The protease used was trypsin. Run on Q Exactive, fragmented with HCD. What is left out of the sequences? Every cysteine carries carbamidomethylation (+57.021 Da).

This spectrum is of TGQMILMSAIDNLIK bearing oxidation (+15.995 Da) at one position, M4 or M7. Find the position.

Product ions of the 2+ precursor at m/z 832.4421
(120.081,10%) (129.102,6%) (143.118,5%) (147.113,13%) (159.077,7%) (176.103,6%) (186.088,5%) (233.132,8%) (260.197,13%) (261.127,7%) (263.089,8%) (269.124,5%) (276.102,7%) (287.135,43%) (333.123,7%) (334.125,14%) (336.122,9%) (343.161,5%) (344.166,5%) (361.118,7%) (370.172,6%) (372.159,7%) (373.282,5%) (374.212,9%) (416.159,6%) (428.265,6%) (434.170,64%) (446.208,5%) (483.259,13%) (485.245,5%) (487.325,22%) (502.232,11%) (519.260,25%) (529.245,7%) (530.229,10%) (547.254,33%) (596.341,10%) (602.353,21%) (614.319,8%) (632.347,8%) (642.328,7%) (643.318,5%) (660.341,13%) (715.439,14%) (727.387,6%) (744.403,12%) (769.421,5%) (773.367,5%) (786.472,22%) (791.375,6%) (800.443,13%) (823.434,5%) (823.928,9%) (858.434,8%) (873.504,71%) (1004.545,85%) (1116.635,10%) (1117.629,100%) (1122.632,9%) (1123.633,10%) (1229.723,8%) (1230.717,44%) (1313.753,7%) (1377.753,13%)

The site is M4: TGQM[+15.9949]ILMSAIDNLIK. The evidence from b(4) at 434.170, y(9) at 1004.545 and y(10) at 1117.629 fits M4 and not M7.

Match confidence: 99%
Interpreted peaks: 129.102 = y(1)-H2O | 147.113 = y(1) | 159.077 = b(2) | 186.088 = internal GQ | 233.132 = internal M[+15.9949]I-CO | 260.197 = y(2) | 261.127 = internal M[+15.9949]I | 269.124 = b(3)-H2O | 276.102 = internal QM[+15.9949] | 287.135 = b(3) | 333.123 = internal GQM[+15.9949] | 343.161 = internal IDN | 370.172 = b(4)-CH4SO | 373.282 = y(3) | 374.212 = internal M[+15.9949]IL | 416.159 = b(4)-H2O | 434.170 = b(4) | 446.208 = internal GQM[+15.9949]I | 483.259 = b(5)-CH4SO | 487.325 = y(4) | 519.260 = a(5) | 529.245 = b(5)-H2O | 530.229 = b(5)-NH3 | 547.254 = b(5) | 596.341 = b(6)-CH4SO | 602.353 = y(5) | 632.347 = a(6) | 642.328 = b(6)-H2O | 643.318 = b(6)-NH3 | 660.341 = b(6) | 715.439 = y(6) | 744.403 = y(13)-H2O(2+) | 773.367 = b(7)-H2O | 786.472 = y(7) | 791.375 = b(7) | 800.443 = precursor-CH4SO(2+) | 823.434 = precursor-H2O(2+) | 823.928 = precursor-NH3(2+) | 873.504 = y(8) | 1004.545 = y(9) | 1117.629 = y(10) | 1230.717 = y(11) | 1313.753 = y(12)-CH4SO | 1377.753 = y(12)